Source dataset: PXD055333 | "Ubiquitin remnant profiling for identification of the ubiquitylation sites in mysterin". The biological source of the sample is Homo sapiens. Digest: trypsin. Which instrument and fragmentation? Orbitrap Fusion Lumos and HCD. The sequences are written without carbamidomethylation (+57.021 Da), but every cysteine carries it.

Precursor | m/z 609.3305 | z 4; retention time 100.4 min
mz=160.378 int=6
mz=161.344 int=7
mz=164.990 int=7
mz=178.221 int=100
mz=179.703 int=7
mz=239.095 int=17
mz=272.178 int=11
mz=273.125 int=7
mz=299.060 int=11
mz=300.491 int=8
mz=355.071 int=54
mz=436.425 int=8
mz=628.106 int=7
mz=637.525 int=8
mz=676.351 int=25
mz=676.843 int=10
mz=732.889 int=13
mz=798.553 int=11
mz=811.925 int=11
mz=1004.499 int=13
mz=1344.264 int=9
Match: WIIQSLASAIAYLHNNDIVHR
How sure: weak, 60%
Runners-up: another sequence or form, weak, 40%
Neutral mass: 2433.293 Da
Peak labels:
- 272.178: a2+
- 676.351: y11++
- 732.889: y12++
- 811.925: y14++
- 1004.499: y8+